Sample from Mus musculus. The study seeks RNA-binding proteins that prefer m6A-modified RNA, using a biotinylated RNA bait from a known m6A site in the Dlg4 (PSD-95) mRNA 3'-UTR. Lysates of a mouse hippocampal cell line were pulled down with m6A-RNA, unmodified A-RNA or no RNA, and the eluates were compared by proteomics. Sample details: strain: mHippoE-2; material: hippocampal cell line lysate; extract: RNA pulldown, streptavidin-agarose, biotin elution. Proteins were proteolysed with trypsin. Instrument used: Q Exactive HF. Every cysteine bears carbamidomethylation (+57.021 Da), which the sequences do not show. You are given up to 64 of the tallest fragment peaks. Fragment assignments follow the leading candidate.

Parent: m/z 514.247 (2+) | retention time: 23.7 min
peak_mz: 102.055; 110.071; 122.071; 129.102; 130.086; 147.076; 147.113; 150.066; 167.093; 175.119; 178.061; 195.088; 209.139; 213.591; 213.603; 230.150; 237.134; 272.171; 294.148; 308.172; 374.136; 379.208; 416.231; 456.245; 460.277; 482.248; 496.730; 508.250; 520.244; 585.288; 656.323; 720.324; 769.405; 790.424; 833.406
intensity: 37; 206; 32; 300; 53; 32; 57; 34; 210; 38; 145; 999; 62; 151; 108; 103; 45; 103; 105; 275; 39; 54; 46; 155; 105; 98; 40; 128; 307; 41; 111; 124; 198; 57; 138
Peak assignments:
- y1, 147.113
- y2, 294.148
- y4, 520.244
- y6, 720.324
- y7, 833.406
- b2, 195.088
- b3, 308.172
- b4, 379.208
- b5, 508.250
- y1-H2O, 129.102
- y1-NH3, 130.086
- y2-CH4SO, 230.150
- y4-CH4SO, 456.245
- y5-CH4SO, 585.288
- y6-CH4SO, 656.323
- y7-CH4SO, 769.405
- a2, 167.093
- precursor-CH4SO++, 482.248
- int. PEM[Oxidation], 374.136
- Imm-E, 102.055
- Imm-H, 110.071
Likeliest peptide: GHIAEPEM[Oxidation]K - very strong
Modifications: oxidation on M8; Chemical formula: C43H70N12O15S; Matched intensity: 79%; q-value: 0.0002; Protein match: U6 snRNA (guanine-N(2))-methyltransferase THUMPD2 (Thumpd2, Q9CZB3); Order not shown by the fragments: G1-H2, P6-E7